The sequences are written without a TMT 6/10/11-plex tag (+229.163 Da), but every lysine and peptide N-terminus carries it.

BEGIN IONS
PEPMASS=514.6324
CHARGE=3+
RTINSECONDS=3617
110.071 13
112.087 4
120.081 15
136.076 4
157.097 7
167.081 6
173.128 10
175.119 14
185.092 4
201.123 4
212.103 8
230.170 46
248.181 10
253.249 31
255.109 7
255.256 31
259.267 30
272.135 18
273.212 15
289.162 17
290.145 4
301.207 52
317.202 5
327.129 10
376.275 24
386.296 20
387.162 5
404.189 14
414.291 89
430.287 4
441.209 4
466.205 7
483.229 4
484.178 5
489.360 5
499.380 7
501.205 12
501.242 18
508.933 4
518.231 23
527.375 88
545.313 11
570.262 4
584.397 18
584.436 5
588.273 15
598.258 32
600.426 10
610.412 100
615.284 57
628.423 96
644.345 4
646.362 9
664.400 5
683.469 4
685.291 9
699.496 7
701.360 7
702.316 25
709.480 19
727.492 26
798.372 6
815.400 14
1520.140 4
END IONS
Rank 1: AILTVLSPNDRN (confidence 0.99)
Elemental formula: C64[13C]4H117N18[15N]O21
Calculated mass: 1540.8776 Da
Precursor error: -1.4 ppm
Explained intensity: 73%
Backbone bonds with an ion: 10 of 11
Observed mass: 1540.875 Da
Ion assignments: 289.162 is y2; 404.189 is y3; 518.231 is y4; 615.284 is y5; 702.316 is y6; 815.400 is y7; 301.207 is b1; 414.291 is b2; 527.375 is b3; 628.423 is b4; 727.492 is b5; 272.135 is y2-NH3; 387.162 is y3-NH3; 501.205 is y4-NH3; 598.258 is y5-NH3; 685.291 is y6-NH3; 798.372 is y7-NH3; 610.412 is b4-H2O; 709.480 is b5-H2O; 273.212 is a1; 386.296 is a2; 499.380 is a3; 600.426 is a4; 699.496 is a5; 157.097 is internal-SP-CO; 167.081 is internal-SP-H2O; 173.128 is internal-TV-CO; 185.092 is internal-SP; 201.123 is internal-TV; 212.103 is internal-PN; 327.129 is internal-PND; 483.229 is internal-PNDR; 112.087 is imm(R-NH3); 230.170 is intact tag

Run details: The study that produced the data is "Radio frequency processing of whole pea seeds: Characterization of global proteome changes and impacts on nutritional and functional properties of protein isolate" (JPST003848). The sample analysed here came from Lathyrus oleraceus subsp. oleraceus. The sample: material: seed protein isolate. Proteins were cut into peptides with trypsin. The experiment used Q Exactive as its mass spectrometer.